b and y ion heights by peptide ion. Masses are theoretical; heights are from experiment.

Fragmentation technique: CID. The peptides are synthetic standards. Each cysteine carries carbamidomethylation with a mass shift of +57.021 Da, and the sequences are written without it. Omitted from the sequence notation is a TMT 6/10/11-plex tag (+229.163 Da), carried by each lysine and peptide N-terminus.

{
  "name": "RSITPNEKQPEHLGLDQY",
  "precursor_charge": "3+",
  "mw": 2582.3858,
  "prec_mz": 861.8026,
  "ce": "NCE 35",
  "x": [344.221,449.769,514.290,536.259,586.387,687.435,692.919,708.356,756.949,778.917,784.488,805.475,843.438,845.415,869.996,938.526,948.986,995.068,999.510,1023.578,1027.573,1071.510,1080.120,1099.568,1137.634],
  "rel": [11,5,16,5,5,11,26,11,100,5,5,5,11,32,42,95,11,42,11,16,16,21,21,5,58],
  "annotation": ["b4++","b6++","b7++","y9++","b3","b4","b8++","y6","b9++","y11++","b5","b10++","y12++","y7","b11++","b12++","y14++","b13++","y15++","b14++","b7","y9","b15++","y17++","b16++"]
}

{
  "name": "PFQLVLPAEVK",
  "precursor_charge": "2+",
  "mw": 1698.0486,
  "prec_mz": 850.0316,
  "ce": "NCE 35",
  "x": [376.276,474.291,475.344,602.350,604.387,675.424,715.434,772.477,814.502,885.561,927.586,984.629,1095.676,1097.713,1224.719,1225.772,1323.787,1372.840],
  "rel": [15,9,20,32,7,4,42,100,66,44,77,30,3,17,11,11,6,2],
  "annotation": ["y1","b2","y2","b3","y3","y4","b4","y5","b5","y6","b6","y7","b8","y8","b9","y9","b10","y10"]
}

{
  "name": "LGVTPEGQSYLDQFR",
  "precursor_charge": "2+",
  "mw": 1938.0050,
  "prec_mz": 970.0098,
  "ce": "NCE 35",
  "x": [322.187,343.254,400.276,450.246,499.344,557.270,565.273,600.392,670.318,678.357,720.841,770.376,798.886,826.487,841.420,883.509,928.452,1011.567,1056.511,1098.599,1113.532,1242.575,1261.663,1339.628,1374.747,1440.675,1489.774,1539.744,1596.765,1617.832,1764.901],
  "rel": [1,18,35,59,51,5,6,57,4,6,2,2,7,33,8,7,14,13,3,8,51,4,9,100,12,42,59,7,32,5,6],
  "annotation": ["y2","b1","b2","y3","b3","y9++","y4","b4","y11++","y5","y12++","y13++","y14++","b6","y6","b7","y7","b8","y8","b9","y9","y10","b10","y11","b11","y12","b12","y13","y14","b13","b14"]
}

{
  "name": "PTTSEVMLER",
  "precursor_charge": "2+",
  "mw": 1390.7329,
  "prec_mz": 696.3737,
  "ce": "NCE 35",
  "x": [304.162,388.702,417.246,428.271,529.318,548.286,616.350,647.354,745.393,776.397,844.461,863.429,964.477,975.502,1065.525,1088.586,1217.629],
  "rel": [5,2,10,15,12,10,19,86,100,12,90,32,29,95,20,37,85],
  "annotation": ["y2","y6++","y3","b2","b3","y4","b4","y5","b5","y6","b6","y7","y8","b7","y9","b8","b9"]
}

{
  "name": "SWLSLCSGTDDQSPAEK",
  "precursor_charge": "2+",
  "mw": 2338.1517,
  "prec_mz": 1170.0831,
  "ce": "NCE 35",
  "x": [376.276,503.282,505.318,576.355,616.366,673.408,703.398,760.440,816.482,818.888,862.404,888.499,976.512,1003.526,1011.986,1063.544,1118.553,1120.566,1219.600,1221.614,1276.622,1336.641,1363.654,1451.667,1523.685,1579.726,1636.769,1666.758,1723.801,1763.811,1834.848,1836.885,1963.891],
  "rel": [20,28,14,5,38,89,43,36,31,1,1,63,34,84,2,23,16,15,11,12,30,71,37,100,36,23,19,30,32,1,5,11,18],
  "annotation": ["y1","b2","y2","y3","b3","y4","b4","y5","b5","y13++","y14++","y6","b6","y7","y16++","b7","y8","b8","y9","b9","y10","b10","y11","b11","y12","b12","y13","b13","y14","b14","b15","y15","b16"]
}

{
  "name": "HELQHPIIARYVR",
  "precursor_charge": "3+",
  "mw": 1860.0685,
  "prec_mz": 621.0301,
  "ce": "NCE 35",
  "x": [175.119,248.639,305.182,367.229,369.211,389.240,437.251,437.740,486.267,494.309,496.272,542.809,562.838,593.352,599.351,609.356,626.867,634.869,664.389,683.409,712.920,737.414,747.931,777.473,794.451,843.986,874.473,890.557,971.526,987.610,1084.610,1124.669],
  "rel": [4,23,4,23,11,4,11,32,30,45,43,17,36,11,64,55,9,6,9,89,17,100,68,13,47,77,47,4,28,26,6,2],
  "annotation": ["y1","b2++","b3++","b1","b4++","y6++","y3","b5++","b6++","y8++","b2","b7++","y9++","y4","b8++","b3","y10++","b9++","y5","y11++","b10++","b4","y12++","y6","b11++","b12++","b5","y7","b6","y8","b7","y9"]
}

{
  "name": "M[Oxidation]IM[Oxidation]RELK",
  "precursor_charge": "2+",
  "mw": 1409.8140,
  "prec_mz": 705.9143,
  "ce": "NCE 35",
  "x": [376.276,489.360,490.290,618.402,922.469,1035.553],
  "rel": [67,100,33,33,67,67],
  "annotation": ["y1","y2","b2","y3","b5","b6"]
}

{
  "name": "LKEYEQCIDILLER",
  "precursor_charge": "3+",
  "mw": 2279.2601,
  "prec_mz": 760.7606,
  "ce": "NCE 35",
  "x": [304.162,343.254,350.760,415.281,417.246,496.813,530.330,561.334,625.363,643.414,644.832,700.512,705.379,819.434,829.555,871.525,875.976,932.518,969.514,989.060,992.618,1031.555,1053.582,1121.661,1159.614,1249.719,1288.657,1451.720],
  "rel": [1,4,2,14,2,5,4,23,18,38,15,1,20,100,3,6,25,18,7,4,1,9,8,3,5,1,3,2],
  "annotation": ["y2","b1","b2++","b3++","y3","b4++","y4","b5++","b6++","y5","y10++","b2","b7++","b9++","b3","y7","b10++","b11++","y13++","b12++","b4","y8","b13++","b5","y9","b6","y10","y11"]
}

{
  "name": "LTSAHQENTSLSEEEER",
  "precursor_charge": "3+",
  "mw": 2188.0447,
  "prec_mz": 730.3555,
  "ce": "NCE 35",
  "x": [304.162,370.219,433.204,434.248,444.302,446.206,489.722,498.769,531.334,540.246,555.791,562.247,597.268,602.371,606.315,649.831,661.789,691.289,706.373,739.430,749.889,778.321,794.348,814.410,829.866,867.489,873.382,878.931,891.405,923.906,943.452,978.437,996.531,1007.974,1079.485,1193.528,1211.622,1322.571,1450.629],
  "rel": [10,17,17,70,10,7,7,67,17,17,57,27,30,50,40,57,13,23,100,37,20,57,13,47,7,7,10,7,30,7,40,40,10,43,23,27,7,27,3],
  "annotation": ["y2","b5++","y3","b6++","b2","y7++","y8++","b7++","b3","y9++","b8++","y4","y10++","b4","b9++","b10++","y11++","y5","b11++","b5","b12++","y6","y13++","b13++","y14++","b6","y15++","b14++","y7","y16++","b15++","y8","b7","b16++","y9","y10","b9","y11","y12"]
}

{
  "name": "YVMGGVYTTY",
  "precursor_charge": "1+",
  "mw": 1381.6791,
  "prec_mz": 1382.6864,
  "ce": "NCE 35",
  "x": [393.234,492.302,623.342,680.364,737.385,836.454,891.392,990.460,999.517,1100.565,1201.612],
  "rel": [5,22,27,22,59,100,2,2,95,74,96],
  "annotation": ["b1","b2","b3","b4","b5","b6","y8","y9","b7","b8","b9"]
}